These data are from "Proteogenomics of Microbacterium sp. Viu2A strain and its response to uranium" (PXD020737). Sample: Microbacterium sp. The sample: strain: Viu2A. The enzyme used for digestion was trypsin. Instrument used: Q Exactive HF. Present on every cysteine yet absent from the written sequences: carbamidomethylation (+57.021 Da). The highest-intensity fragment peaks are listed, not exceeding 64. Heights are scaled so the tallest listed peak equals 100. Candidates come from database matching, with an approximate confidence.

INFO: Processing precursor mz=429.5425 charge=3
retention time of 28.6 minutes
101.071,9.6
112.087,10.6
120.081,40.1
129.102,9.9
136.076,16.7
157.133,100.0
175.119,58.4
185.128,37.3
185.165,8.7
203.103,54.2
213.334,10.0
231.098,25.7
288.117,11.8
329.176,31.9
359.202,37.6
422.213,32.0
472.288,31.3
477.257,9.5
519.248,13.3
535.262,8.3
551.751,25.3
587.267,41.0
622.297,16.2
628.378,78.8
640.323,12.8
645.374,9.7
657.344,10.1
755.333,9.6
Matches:
* LAGSDADYYRR [0.99]
Modified residues: none
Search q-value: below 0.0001
Protein: Catalase (NMQ05_17620, A0ACD4B5A3)
Measured neutral mass: 1285.606 Da
Order not shown by the fragments: G3-S4, A6-D7, Y8-R10
Peak identities: 175.119 [y(1)] | 657.344 [y(4)] | 422.213 [y(6)^2] | 551.751 [y(9)^2] | 587.267 [y(10)^2] | 185.128 [b(2)] | 329.176 [b(4)] | 477.257 [y(3)-NH3] | 640.323 [y(4)-NH3] | 755.333 [y(5)-NH3] | 157.133 [a(2)] | 112.087 [imm(R-NH3)] | 136.076 [imm(Y)]